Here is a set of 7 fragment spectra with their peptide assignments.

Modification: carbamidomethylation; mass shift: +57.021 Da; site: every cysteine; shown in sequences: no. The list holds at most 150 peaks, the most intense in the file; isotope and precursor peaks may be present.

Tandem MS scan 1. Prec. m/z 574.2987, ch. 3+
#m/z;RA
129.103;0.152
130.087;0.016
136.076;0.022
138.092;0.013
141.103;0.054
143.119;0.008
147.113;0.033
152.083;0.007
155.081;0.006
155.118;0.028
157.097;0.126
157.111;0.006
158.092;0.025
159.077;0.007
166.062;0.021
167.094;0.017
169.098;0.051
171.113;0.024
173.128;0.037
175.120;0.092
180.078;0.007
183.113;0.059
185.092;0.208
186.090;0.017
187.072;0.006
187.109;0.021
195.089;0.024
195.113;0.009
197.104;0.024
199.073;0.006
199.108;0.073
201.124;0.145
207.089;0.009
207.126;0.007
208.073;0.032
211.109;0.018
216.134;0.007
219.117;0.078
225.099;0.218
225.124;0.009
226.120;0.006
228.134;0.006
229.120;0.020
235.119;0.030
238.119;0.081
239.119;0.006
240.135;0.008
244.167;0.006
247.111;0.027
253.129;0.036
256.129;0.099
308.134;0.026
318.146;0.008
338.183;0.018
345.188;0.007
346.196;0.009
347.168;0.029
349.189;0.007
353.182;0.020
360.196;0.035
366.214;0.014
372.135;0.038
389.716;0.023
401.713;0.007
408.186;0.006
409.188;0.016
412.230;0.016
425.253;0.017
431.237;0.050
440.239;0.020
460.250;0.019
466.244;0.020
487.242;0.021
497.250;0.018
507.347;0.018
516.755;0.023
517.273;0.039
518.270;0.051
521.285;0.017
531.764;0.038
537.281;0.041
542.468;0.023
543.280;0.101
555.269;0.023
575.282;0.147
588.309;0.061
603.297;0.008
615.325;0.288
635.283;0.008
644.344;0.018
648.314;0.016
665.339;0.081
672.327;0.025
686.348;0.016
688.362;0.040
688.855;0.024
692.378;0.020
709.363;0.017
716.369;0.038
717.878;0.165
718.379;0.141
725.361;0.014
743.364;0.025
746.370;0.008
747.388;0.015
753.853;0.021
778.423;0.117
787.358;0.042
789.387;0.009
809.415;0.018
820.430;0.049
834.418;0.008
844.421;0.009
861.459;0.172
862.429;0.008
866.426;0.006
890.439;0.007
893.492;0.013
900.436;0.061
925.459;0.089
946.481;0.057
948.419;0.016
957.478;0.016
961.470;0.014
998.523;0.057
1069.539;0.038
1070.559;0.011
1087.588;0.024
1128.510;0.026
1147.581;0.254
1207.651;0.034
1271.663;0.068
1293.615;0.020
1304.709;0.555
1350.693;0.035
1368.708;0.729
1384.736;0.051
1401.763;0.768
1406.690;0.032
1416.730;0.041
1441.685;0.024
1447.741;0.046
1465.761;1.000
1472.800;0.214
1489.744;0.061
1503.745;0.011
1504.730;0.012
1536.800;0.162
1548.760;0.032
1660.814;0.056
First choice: SPAPPGTRPPKPESM[Oxidation]R
Probability: 0.90
Also possible: none
Annotation:
ion	m/z
y13	1465.761
y13-CH4SO	1401.763
y12	1368.708
y12-CH4SO	1304.709
y14-CH4SO	1472.800
b2	185.092
b9	861.459
y14	1536.800
a2	157.097
b3	256.129
y1	175.120
b3-H2O	238.119
y11	1271.663
b9++	431.237
y13-H2O	1447.741
y12-H2O	1350.693
y11-CH4SO	1207.651
y1-NH3	158.092
b4	353.182
y8	957.478
int(PGTR)	412.230
y3	409.188
y8-CH4SO	893.492
y5	635.283
y5++	318.146
y3-CH4SO	345.188
a3	228.134
b3-H2O 13C	239.119

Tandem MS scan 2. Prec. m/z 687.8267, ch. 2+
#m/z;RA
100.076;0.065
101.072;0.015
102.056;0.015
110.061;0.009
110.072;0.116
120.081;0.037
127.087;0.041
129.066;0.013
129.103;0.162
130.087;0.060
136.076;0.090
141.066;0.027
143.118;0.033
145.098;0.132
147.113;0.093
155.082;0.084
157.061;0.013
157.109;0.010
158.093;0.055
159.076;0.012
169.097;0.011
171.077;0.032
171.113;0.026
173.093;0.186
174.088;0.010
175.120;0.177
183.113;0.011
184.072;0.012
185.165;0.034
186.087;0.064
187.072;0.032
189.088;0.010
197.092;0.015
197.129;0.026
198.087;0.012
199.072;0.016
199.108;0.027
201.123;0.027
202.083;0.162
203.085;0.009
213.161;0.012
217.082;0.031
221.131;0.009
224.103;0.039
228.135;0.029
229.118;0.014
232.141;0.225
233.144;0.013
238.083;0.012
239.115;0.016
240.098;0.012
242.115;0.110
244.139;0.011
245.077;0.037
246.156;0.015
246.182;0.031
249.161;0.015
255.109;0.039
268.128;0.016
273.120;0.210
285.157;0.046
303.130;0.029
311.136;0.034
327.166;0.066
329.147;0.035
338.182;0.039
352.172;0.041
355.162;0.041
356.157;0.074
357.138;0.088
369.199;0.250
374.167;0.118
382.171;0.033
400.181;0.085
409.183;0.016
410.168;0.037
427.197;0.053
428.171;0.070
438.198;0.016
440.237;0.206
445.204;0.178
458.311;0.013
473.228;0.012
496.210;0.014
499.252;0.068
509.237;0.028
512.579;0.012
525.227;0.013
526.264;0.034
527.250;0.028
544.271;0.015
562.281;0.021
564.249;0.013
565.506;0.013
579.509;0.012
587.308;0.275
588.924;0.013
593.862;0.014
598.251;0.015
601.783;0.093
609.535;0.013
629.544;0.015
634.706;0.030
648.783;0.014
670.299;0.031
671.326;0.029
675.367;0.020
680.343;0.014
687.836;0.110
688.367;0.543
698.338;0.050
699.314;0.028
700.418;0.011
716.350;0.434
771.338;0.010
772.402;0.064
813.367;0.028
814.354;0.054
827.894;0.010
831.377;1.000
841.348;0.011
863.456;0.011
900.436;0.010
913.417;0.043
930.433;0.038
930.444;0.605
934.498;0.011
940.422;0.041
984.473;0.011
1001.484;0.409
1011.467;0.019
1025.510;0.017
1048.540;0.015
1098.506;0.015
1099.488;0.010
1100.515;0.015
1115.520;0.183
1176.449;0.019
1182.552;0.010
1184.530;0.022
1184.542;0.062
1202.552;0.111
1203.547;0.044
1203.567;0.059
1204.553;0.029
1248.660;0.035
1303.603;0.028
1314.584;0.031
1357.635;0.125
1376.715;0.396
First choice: ATSNAVDEFAHGR
Probability: 0.99
Also possible: none
Annotation:
ion	m/z
y7	831.377
y8	930.444
y6	716.350
y9	1001.484
y5	587.308
y3	369.199
y2	232.141
int(SNA)	273.120
y4	440.237
b2	173.093
y10	1115.520
b5	445.204
y1	175.120
int(SN)	202.083
a2	145.098
b4	374.167
imm(H)	110.072
y11	1202.552
b3-H2O	242.115
y11++	601.783
b4-NH3	357.138
int(NAVD)	400.181
b2-H2O	155.082
b4-H2O	356.157
int(NA)	186.087
y11-H2O	1184.542
y1-NH3	158.093
y7-NH3	814.354
b5-H2O	427.197
y6-H2O	698.338
int(NAV)	285.157
y11 13C	1203.547
y8-NH3	913.417
y3-NH3	352.172
int(SNA-H2O)	255.109
imm(F)	120.081
int(DE)	245.077
b6-H2O	526.264
int(AV-CO)	143.118
int(TS-H2O)	171.077
int(DE-CO)	217.082
y11 13C2	1204.553
int(TSN)	303.130
y12	1303.603
y6-NH3	699.314
b6-NH3	527.250
y7-H2O	813.367
int(AV)	171.113
b6	544.271
y10-NH3	1098.506
imm(E)	102.056
y2 13C	233.144
int(SN-H2O)	184.072
int(TS)	189.088
y1-H2O	157.109
int(SN-CO)	174.088
int(SN) 13C	203.085

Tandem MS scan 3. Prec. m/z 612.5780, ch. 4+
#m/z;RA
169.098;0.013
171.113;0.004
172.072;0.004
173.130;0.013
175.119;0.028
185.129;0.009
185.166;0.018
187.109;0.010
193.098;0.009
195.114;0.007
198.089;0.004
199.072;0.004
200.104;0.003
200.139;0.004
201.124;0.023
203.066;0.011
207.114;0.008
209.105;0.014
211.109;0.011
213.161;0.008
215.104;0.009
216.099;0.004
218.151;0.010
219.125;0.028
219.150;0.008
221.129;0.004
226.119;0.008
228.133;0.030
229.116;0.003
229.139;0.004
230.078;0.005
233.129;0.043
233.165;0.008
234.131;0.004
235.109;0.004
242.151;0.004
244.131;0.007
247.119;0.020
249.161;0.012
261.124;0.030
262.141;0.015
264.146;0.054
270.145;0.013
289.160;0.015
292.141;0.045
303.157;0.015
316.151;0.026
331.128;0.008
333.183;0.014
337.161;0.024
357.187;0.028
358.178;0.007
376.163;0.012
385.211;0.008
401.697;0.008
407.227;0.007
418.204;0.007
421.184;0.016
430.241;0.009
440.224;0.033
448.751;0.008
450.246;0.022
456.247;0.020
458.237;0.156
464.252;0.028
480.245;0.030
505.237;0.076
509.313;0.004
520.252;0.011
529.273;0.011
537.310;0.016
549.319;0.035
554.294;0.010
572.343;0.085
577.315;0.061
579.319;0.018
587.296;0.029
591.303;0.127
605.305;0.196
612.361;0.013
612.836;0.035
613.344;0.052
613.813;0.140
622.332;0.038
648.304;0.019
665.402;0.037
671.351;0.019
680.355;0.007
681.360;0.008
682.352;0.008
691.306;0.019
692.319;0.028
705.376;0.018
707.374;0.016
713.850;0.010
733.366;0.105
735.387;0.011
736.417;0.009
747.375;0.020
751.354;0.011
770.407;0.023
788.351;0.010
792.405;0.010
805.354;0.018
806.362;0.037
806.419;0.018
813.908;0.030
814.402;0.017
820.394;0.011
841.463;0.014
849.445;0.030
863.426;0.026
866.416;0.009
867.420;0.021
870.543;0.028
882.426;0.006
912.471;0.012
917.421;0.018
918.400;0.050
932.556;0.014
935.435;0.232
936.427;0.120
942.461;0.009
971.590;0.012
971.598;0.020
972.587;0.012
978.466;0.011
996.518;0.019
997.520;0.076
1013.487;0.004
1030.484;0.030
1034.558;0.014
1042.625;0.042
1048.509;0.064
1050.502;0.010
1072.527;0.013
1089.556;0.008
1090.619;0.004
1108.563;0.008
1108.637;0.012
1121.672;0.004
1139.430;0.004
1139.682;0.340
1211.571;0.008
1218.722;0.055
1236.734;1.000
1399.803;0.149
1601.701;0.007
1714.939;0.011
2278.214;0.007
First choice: RAETFQSDIYPPATGLKPAVSAK
Probability: 0.99
Also possible: none
Annotation:
ion	m/z
y13	1236.734
y12	1139.682
b5	605.305
b4	458.237
y14	1399.803
b6	733.366
y6	572.343
b9	1048.509
y13-H2O	1218.722
b8-NH3	918.400
int(YP-CO)	233.129
y11	1042.625
b4-H2O	440.224
int(YP)	261.124
b5-H2O	587.296
y9	870.543
b3	357.187
int(SDI)	316.151
y2-NH3	201.124
b8-H2O	917.421
b5++	303.157
int(PAT)	270.145
int(PA)	169.098
y10 13C	972.587
y10	971.590
b7	820.394
y17	1714.939
int(SD)	203.066
y2	218.151
a7	792.405
int(VS)	187.109
a4	430.241
int(QSD)	331.128
b10	1211.571
b7-H2O++	401.697
int(PP)	195.114
b6-H2O++	358.178
int(QS)	216.099
int(GL)	171.113
int(QS-H2O)	198.089
int(YP-CO) 13C	234.131
y2-H2O	200.139
y12-H2O	1121.672

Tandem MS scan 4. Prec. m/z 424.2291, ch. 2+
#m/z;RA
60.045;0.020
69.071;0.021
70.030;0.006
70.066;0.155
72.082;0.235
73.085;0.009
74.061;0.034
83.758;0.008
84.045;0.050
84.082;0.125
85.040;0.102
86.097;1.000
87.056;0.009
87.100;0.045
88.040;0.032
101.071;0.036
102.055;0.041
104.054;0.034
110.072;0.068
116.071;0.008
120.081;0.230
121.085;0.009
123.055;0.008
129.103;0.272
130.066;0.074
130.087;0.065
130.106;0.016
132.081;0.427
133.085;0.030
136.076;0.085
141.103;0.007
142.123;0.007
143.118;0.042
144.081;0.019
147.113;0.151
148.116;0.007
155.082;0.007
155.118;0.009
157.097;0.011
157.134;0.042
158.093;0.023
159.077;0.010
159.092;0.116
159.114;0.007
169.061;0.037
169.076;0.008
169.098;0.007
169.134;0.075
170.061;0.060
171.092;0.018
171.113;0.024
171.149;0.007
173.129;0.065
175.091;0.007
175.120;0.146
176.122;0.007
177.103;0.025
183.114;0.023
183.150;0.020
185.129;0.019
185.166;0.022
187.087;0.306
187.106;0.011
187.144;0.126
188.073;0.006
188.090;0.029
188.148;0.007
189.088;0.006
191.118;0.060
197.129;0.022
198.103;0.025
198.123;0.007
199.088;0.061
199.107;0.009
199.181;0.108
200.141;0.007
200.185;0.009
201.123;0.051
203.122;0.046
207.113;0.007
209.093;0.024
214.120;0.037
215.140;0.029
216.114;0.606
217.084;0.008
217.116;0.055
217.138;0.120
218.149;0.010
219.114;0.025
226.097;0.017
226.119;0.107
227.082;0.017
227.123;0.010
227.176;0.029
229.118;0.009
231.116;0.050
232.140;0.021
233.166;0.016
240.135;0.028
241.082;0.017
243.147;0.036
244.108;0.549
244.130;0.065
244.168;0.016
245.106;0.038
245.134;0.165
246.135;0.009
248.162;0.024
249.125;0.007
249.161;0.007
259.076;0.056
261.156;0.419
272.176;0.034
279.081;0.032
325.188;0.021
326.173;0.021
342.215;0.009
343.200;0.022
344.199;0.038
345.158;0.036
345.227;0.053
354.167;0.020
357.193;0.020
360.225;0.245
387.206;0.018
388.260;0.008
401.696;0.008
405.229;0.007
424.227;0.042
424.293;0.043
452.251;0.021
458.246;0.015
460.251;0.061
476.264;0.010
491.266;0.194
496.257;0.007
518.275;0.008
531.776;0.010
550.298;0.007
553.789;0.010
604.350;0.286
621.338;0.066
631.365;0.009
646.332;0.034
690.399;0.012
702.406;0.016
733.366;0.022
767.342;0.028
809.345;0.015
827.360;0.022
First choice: GWLMVNK
Probability: 0.99
Also possible: none
Annotation:
ion	m/z
imm(L/I)	86.097
a2	216.114
b2	244.108
y2	261.156
y5	604.350
y1-H2O	129.103
y3	360.225
imm(V)	72.082
y4	491.266
int(LM)	245.134
y1	147.113
imm(K-NH3)	84.082
int(LM-CO)	217.138
imm(W)	159.092
y2-NH3	244.130
y1-NH3	130.087
a2 13C	217.116
int(MV)	231.116
int(MV-CO)	203.122
imm(L/I) 13C	87.100
parent++	424.227
int(LMV)	344.199
int(VN)	214.120
int(MVN)	345.158
y2-H2O	243.147
imm(M)	104.054
y3-NH3	343.200
b3	357.193
y6-NH3++	387.206
b2-H2O	226.097
y1-H2O 13C	130.106
int(LMVN)	458.246
int(LM) 13C	246.135
imm(N)	87.056
y3-H2O	342.215
imm(V) 13C	73.085
y1 13C	148.116

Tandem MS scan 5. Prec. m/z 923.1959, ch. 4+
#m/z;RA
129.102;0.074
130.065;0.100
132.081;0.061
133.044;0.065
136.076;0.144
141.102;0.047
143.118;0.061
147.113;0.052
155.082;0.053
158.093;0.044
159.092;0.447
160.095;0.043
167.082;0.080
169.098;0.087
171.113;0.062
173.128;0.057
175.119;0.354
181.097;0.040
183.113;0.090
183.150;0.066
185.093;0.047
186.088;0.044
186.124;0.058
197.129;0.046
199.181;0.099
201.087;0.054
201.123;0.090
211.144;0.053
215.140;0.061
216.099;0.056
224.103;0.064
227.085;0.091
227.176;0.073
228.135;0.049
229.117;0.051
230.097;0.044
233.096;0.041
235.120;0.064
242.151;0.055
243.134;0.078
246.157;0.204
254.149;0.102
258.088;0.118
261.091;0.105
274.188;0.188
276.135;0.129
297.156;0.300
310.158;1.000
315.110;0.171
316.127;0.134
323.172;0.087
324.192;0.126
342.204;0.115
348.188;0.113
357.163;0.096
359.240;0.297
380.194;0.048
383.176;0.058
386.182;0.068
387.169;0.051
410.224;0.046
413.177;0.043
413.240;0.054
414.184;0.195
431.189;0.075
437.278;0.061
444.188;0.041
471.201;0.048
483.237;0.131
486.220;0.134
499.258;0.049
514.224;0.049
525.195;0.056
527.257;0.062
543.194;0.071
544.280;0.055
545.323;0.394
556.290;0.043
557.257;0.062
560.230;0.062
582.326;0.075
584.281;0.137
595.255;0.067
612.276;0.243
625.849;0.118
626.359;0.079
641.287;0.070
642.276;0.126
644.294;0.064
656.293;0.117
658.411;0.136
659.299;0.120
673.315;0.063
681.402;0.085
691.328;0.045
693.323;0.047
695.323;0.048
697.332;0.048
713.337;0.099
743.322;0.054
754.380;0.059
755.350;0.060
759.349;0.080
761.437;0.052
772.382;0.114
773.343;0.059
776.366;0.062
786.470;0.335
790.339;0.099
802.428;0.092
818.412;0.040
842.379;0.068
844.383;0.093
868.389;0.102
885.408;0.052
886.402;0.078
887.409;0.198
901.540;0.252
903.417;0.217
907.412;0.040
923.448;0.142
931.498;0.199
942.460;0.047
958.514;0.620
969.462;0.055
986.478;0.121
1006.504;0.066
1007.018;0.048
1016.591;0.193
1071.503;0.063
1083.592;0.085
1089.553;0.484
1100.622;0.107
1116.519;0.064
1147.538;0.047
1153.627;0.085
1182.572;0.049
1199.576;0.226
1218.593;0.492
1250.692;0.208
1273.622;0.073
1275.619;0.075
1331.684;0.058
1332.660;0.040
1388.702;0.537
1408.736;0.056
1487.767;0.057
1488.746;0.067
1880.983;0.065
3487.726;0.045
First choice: ISGTNAEVMPAQWEFQVGPCVGIEMGDQLWLAR
Probability: 0.99
Also possible: none
Annotation:
ion	m/z
y8	958.514
y12	1388.702
y10	1218.593
y9	1089.553
imm(W)	159.092
y4	545.323
y1	175.119
y6	786.470
int(PAQ)	297.156
y3	359.240
int(PAQWE)	612.276
b12	1199.576
b9	903.417
y2	246.157
int(VGPC)	414.184
int(GPC)	315.110
y5	658.411
int(PAQW)	483.237
b7-NH3	656.293
b8	772.382
int(VGP)	254.149
int(PCV)	357.163
b2-H2O	183.113
b2	201.123
int(PAQWEF)	759.349
b9-NH3	886.402
int(AQW)	386.182
y18-NH3++	1006.504
imm(C(cam))	133.044
b11	1071.503
b7	673.315
b6-NH3	527.257
b8-NH3	755.350
b8-H2O	754.380
y11	1331.684
a2	173.128
y13	1487.767
b6	544.280
b9-H2O	885.408
y17-NH3++	942.460
y1-NH3	158.093
imm(W) 13C	160.095
int(QWE)	444.188

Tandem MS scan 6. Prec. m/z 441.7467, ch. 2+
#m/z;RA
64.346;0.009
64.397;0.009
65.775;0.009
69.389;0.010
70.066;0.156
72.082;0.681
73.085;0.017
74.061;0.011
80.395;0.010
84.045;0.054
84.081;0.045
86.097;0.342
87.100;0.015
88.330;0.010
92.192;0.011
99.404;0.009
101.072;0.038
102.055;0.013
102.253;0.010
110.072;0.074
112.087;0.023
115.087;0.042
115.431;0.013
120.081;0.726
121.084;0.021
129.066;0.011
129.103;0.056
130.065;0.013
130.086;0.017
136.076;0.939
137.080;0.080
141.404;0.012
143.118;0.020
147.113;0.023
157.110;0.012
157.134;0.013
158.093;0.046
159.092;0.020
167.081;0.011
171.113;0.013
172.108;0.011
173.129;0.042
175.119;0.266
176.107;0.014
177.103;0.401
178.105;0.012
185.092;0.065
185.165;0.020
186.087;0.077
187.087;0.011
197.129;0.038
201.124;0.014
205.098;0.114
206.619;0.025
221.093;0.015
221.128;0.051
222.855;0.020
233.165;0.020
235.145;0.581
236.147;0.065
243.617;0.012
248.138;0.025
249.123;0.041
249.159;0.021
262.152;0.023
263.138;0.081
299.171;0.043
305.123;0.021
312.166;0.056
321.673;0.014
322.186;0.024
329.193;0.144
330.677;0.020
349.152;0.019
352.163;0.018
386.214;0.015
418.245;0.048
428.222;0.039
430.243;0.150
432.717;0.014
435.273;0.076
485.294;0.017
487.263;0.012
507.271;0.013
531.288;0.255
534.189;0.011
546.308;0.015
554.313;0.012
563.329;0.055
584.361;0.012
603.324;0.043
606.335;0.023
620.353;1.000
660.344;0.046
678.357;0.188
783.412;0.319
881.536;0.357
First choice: VYGQLFR
Probability: 0.99
Also possible: none
Annotation:
ion	m/z
y5	620.353
imm(Y)	136.076
imm(F)	120.081
imm(V)	72.082
a2	235.145
imm(L/I)	86.097
y6	783.412
y1	175.119
b2	263.138
imm(Y) 13C	137.080
int(GQ)	186.087
y3	435.273
a2 13C	236.147
y4	563.329
imm(Q-NH3)	84.045
y3-NH3	418.245
y1-NH3	158.093
y5-NH3	603.324
int(GQL)	299.171
imm(Q)	101.072
y2	322.186
imm(R-NH3)	112.087
imm(F) 13C	121.084
int(YGQ)	349.152
imm(V) 13C	73.085
int(YG)	221.093
imm(L/I) 13C	87.100
y4-NH3	546.308
y1-H2O	157.110

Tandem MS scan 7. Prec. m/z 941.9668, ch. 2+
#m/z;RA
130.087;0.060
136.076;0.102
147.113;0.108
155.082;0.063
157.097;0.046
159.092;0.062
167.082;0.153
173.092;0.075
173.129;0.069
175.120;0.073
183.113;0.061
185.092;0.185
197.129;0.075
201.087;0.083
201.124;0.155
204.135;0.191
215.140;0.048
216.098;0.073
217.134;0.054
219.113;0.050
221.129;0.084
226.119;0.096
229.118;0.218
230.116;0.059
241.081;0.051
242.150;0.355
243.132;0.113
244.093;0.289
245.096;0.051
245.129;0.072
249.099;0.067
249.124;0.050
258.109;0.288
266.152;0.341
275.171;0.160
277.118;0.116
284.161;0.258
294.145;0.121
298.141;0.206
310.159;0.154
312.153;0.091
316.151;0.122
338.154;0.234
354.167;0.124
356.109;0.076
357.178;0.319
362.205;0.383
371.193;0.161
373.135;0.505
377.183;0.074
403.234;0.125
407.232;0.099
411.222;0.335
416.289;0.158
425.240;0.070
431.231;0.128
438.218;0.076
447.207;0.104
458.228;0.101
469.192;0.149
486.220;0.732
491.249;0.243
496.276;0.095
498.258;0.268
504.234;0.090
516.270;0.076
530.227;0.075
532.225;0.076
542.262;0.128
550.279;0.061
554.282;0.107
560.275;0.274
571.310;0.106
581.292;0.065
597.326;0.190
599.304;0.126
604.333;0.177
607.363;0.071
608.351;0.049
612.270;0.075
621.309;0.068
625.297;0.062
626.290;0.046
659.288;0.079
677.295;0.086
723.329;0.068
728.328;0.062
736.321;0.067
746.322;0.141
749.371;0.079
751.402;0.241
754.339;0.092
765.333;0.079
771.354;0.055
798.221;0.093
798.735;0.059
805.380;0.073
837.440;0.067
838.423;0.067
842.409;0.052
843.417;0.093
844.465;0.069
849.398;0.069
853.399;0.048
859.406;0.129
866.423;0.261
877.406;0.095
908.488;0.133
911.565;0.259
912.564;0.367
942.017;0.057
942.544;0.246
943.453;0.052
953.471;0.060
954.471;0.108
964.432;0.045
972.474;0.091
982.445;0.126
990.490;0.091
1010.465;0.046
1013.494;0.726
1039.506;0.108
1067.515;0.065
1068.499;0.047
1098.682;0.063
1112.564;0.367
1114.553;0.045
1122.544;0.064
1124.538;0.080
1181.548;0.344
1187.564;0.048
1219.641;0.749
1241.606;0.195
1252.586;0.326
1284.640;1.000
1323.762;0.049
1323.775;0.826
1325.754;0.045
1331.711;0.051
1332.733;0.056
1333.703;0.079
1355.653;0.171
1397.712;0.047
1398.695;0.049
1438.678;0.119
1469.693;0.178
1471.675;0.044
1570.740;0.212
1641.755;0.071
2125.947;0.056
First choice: AGIATNNEVFDFLESAGK
Probability: 0.99
Also possible: none
Annotation:
ion	m/z
y9	1013.494
y4	362.205
y10	1112.564
b3	242.150
y8	866.423
y5	491.249
y7	751.402
y14	1570.740
y11	1241.606
y2	204.135
y13	1469.693
y6	604.333
y12	1355.653
y3	275.171
y1	147.113
b8-NH3	754.339
int(SAG)	216.098
y8-NH3	849.398
y11++	621.309
b7-NH3	625.297
y1-NH3	130.087
b9-NH3	853.399

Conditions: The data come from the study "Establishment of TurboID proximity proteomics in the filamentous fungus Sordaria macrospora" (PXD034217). The sample was prepared from Sordaria macrospora. Digest: trypsin. The measurements were made on Q Exactive HF. Fragment m/z values are singly charged equivalents where a charge could be assigned, and as recorded otherwise.